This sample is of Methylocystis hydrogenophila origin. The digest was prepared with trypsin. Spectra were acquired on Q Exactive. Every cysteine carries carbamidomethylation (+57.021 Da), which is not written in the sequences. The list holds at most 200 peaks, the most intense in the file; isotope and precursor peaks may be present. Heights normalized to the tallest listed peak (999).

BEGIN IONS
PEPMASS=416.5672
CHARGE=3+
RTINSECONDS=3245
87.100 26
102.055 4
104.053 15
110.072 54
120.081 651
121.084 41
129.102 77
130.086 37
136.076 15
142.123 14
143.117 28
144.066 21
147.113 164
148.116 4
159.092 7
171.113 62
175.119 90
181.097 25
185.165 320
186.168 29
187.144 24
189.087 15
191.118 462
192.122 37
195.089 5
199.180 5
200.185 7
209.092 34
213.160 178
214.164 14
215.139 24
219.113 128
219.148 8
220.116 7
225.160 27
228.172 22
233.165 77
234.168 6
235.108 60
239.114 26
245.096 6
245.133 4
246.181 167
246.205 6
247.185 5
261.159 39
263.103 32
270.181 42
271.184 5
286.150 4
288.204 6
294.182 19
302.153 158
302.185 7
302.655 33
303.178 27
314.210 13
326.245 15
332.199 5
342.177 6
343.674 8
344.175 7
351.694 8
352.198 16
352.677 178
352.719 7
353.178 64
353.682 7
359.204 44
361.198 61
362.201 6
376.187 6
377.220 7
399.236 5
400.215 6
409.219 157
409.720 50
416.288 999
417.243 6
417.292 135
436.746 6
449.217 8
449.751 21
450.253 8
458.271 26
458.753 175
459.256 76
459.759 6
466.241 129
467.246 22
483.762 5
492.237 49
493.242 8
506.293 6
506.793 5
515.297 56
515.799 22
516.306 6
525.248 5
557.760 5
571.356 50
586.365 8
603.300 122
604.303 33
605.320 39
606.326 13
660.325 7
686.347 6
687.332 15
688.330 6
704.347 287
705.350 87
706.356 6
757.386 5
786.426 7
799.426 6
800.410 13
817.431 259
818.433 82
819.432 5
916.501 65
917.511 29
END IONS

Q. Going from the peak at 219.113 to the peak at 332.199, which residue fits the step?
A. A residue mass of 113.084, that of leucine or isoleucine (L/I), matches the observed gap of 113.086.

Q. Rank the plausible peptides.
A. AFIVITHYQR
Est. probability: 0.99
Runners-up: n/a

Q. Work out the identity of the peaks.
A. 175.119 y(1), 303.178 y(2), 466.241 y(3), 603.300 y(4), 302.153 y(4)^2, 704.347 y(5), 352.677 y(5)^2, 817.431 y(6), 409.219 y(6)^2, 916.501 y(7), 458.753 y(7)^2, 515.297 y(8)^2, 219.113 b(2), 332.199 b(3), 286.150 y(2)-NH3, 449.217 y(3)-NH3, 343.674 y(5)-H2O^2, 799.426 y(6)-H2O, 800.410 y(6)-NH3, 400.215 y(6)-H2O^2, 449.751 y(7)-H2O^2, 506.293 y(8)-H2O^2, 191.118 a(2), 185.165 internal IV-CO, 187.144 internal IT-CO, 213.160 internal IV, 215.139 internal IT, 233.165 internal FI-CO, 239.114 internal TH, 261.159 internal FI, 314.210 internal VIT, 326.245 internal IVI, 352.198 internal ITH, 110.072 imm H, 120.081 imm F, 136.076 imm Y, 121.084 imm F isotope, 186.168 internal IV-CO isotope, 192.122 a(2) isotope, 214.164 internal IV isotope, 220.116 b(2) isotope, 234.168 internal FI-CO isotope, 302.655 y(4)^2 isotope, 344.175 y(5)-H2O^2 isotope, 353.178 y(5)^2 isotope, 353.682 y(5)^2 2nd isotope, 409.720 y(6)^2 isotope, 450.253 y(7)-H2O^2 isotope, 459.256 y(7)^2 isotope, 459.759 y(7)^2 2nd isotope, 467.246 y(3) isotope, 506.793 y(8)-H2O^2 isotope, 515.799 y(8)^2 isotope, 604.303 y(4) isotope, 705.350 y(5) isotope, 706.356 y(5) 2nd isotope, 818.433 y(6) isotope, 819.432 y(6) 2nd isotope, 917.511 y(7) isotope
Probably co-isolated: DFLVPSR (2+), giving 263.103 b(2), 359.204 y(3), 376.187 b(3), 458.271 y(4), 571.356 y(5)